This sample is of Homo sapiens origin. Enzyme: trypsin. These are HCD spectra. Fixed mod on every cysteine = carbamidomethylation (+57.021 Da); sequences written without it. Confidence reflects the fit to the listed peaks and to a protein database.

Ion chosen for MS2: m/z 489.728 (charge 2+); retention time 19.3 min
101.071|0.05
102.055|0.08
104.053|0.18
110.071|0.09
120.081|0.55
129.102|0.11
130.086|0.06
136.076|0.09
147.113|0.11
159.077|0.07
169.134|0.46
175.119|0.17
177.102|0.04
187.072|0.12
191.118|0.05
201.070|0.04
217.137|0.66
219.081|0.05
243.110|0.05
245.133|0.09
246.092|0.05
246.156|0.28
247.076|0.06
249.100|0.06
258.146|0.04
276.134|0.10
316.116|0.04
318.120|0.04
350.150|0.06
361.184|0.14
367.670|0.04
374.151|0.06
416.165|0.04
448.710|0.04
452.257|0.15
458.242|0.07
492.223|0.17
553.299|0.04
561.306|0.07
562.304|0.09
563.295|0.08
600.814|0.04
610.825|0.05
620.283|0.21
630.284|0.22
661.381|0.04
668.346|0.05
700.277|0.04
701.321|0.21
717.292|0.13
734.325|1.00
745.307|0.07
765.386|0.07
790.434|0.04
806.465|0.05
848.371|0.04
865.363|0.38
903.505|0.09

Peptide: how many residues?
Peptide length = 8 residues.

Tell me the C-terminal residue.
It is arginine (R).

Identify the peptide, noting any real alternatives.
1. LMNQMN[Deamidated]AR, very strong

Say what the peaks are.
101.07 (immonium Q) | 104.05 (immonium M) | 159.08 (int N[Deamidated]A-CO) | 175.12 (y1) | 187.07 (int N[Deamidated]A) | 217.14 (a2) | 219.08 (int MN[Deamidated]-CO) | 243.11 (int NQ) | 245.13 (b2) | 246.09 (int MN) | 246.16 (y2) | 247.08 (int MN[Deamidated]) | 361.18 (y3) | 367.67 (y6++) | 374.15 (int MNQ) | 492.22 (y4) | 620.28 (y5) | 717.29 (y6-NH3) | 734.33 (y6) | 865.36 (y7)

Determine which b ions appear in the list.
b2.

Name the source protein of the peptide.
Hydroxysteroid dehydrogenase-like protein 2 (HSDL2, Q6YN16), residues 410 to 417.

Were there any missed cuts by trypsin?
There are none.

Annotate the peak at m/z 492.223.
That's y4 at m/z 492.223, in other words the last 4 residues (MNAR), charge 1+.